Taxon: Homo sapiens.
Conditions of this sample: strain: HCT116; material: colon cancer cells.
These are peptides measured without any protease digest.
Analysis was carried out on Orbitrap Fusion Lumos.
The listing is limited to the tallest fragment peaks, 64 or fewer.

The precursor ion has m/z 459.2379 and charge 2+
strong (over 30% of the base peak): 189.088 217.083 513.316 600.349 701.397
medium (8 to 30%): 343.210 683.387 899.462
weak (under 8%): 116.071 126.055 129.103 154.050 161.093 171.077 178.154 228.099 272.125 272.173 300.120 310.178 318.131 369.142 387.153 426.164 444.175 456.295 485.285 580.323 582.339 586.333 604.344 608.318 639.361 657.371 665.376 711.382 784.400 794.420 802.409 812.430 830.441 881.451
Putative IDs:
#1 SETSGIARP (0.99)
Modified residues: none
Calculated monoisotopic mass: 916.4614 Da
Order taken from the database: none
Interpreted peaks: y1 at 116.071, a2 at 189.088, b2 at 217.083, y2 at 272.173, b3-H2O at 300.120, b3 at 318.131, y3 at 343.210, b4-H2O at 387.153, b5-H2O at 444.175, y4 at 456.295, y5 at 513.316, y6-H2O at 582.339, y6 at 600.349, y7-H2O at 683.387, y7 at 701.397, b8-H2O at 784.400, b8 at 802.409, y8-H2O at 812.430, y8 at 830.441